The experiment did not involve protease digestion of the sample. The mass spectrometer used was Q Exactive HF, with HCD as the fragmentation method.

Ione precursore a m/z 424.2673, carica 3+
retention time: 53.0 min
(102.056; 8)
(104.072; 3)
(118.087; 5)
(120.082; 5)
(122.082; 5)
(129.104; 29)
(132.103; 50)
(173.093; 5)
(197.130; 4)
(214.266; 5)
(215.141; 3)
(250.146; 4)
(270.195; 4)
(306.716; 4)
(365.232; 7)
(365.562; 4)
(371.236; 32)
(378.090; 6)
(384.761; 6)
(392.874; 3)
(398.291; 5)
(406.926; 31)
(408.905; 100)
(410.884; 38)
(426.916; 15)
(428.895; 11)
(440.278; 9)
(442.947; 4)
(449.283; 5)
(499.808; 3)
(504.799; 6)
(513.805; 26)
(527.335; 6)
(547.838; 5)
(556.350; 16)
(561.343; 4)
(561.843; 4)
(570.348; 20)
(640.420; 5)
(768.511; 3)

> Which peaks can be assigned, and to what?
* 132.103 = y1
* 270.195 = b2
* 398.291 = b3
* 527.335 = b4
* 640.420 = b5
* 768.511 = b6
* 384.761 = b6^2
* 449.283 = b7^2
* 513.805 = b8^2
* 570.348 = b9^2
* 440.278 = b7-H2O^2
* 504.799 = b8-H2O^2
* 561.343 = b9-H2O^2
* 371.236 = internal-LKE
* 102.056 = Imm-E
* 561.843 = b9-H2O^2 isotope

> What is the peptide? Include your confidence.
RLKEIKEELL, probability 99%

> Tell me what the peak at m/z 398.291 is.
The peak at m/z 398.291 is b3: the first 3 residues (RLK), charge 1+.

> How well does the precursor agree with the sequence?
Against the calculated m/z of 424.2625, the error is +11.3 ppm.